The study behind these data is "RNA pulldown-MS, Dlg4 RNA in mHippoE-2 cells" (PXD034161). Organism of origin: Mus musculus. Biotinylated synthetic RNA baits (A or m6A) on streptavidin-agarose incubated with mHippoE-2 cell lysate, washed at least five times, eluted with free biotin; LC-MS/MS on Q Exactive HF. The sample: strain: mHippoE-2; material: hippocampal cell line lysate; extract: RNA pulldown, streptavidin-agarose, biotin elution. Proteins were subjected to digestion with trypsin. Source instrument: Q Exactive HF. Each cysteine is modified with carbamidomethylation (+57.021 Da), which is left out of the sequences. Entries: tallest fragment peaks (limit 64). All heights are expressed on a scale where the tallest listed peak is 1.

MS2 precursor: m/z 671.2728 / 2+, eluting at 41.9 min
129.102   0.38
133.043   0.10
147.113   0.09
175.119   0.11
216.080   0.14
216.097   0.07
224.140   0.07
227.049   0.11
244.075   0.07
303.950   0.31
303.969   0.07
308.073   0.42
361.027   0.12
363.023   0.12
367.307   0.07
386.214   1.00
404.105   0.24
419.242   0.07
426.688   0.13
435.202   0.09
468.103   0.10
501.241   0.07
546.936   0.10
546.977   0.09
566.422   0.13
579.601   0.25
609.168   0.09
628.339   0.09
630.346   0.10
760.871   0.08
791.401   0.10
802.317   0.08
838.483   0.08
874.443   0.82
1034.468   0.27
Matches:
1. CM(ox)CPLYDPNR (0.99)
PTMs: oxidation on M2 | Elemental formula: C54H84N16O18S3 | Calculated mass: 1340.5312 Da | Backbone bonds with an ion: 5 of 9 | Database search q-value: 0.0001 | Protein: Gigaxonin (Gan, Q8CA72) | Protein's organism: Mus musculus | Precursor neutral mass: 1340.531 Da
Peaks accounted for: 133.04: a1 | 175.12: y1 | 244.08: b2-CH4SO | 308.07: b2 | 386.21: y3 | 404.11: b3-CH4SO | 468.10: b3 | 501.24: y4 | 874.44: y7 | 1034.47: y8